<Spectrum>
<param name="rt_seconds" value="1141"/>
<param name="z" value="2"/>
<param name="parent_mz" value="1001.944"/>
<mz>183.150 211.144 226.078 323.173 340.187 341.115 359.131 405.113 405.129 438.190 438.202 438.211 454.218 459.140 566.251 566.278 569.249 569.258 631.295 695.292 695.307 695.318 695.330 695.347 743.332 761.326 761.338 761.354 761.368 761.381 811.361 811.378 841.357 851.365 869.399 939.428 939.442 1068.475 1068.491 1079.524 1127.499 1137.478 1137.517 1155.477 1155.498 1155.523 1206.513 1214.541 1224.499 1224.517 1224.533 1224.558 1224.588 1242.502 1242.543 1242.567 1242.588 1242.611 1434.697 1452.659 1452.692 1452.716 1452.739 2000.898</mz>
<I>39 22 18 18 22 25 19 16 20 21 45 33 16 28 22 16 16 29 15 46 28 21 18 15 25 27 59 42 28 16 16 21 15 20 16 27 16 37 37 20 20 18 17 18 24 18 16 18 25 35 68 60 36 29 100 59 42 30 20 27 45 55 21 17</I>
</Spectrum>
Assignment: FPEPPQDQESSPIENDSS, highly likely, 90%
Mods: none
Molecular formula: C84H123N21O36
Monoisotopic mass: 2001.8440 Da
Explained intensity: 32%
Backbone bonds with an ion: 6 of 17
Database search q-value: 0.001
Protein match: B-lymphocyte antigen CD20 (MS4A1, P11836)
Organism: Homo sapiens
Precursor neutral mass: 2001.873 Da
Order not shown by the fragments: F1-D7, P12-I13, E14-S18
Ion assignments: b11 = 1242.543, internal PPQD = 438.202, b9 = 1068.475, b11-18 = 1224.517, internal PIEND = 569.258, internal PPQDQE = 695.307, y7 = 761.326, b8 = 939.428, b13 = 1452.659, y7-18 = 743.332, b10 = 1155.498, internal PIE = 340.187, internal PPQDQ = 566.251, y4-17 = 405.129, a10 = 1127.499, b13-18 = 1434.697, a11 = 1214.541, b10-18 = 1137.478, internal PPQ = 323.173, b7 = 811.361

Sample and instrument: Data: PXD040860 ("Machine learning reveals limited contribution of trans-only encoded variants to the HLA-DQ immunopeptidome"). Taxon: Homo sapiens. Recorded for this sample: run type: fraction series; strain: IHW09075; material: HLA-homozygous B lymphoblastoid cells; medium: RPMI with 15% fetal bovine serum and sodium pyruvate; extract: HLA-DQ-bound peptides (SPVL3 antibody affinity eluate); fraction: RP-HPLC fraction 19. Sample preparation did not include digestion with a protease. Measured on TripleTOF 5600.